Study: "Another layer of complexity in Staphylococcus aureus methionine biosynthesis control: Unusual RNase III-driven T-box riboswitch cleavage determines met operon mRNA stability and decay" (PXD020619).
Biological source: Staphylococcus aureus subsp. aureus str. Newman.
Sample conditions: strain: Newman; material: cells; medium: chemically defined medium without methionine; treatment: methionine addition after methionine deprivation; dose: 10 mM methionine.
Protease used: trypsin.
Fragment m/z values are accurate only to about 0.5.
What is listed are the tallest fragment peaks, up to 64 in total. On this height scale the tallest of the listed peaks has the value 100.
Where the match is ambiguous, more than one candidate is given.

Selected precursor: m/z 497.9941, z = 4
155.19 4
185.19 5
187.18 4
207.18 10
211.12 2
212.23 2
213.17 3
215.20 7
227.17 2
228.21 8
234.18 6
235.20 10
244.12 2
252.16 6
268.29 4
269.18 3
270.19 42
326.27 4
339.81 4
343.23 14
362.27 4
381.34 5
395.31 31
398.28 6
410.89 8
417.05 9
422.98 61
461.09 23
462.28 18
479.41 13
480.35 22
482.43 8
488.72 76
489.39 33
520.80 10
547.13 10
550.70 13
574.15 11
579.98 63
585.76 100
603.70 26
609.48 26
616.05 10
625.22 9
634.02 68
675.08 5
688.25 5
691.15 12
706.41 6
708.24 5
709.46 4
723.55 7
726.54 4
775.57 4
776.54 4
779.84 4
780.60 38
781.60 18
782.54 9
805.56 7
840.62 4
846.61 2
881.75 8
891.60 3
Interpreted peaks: y1 (155.19), a2 (207.18), b2 (235.20), y12^3 (422.98), y13^3 (461.09), y10^2 (520.80), y11^2 or y17^3 (585.76), b6 or y18^3 (609.48), y12^2 (634.02), y13^2 (691.15), y8 (846.61)
Proposed peptide: YADGSDNPEGHISAILGHK[Label:13C(6)15N(2)] [99%]
PTMs: a heavy SILAC label on K19 | Molecular formula: C79[13C]6H129N23[15N]2O30 | Error: -0.3 ppm | Cleavages seen: 6 of 18 | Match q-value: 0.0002 | Protein's organism: Staphylococcus aureus | Observed mass: 1987.947 Da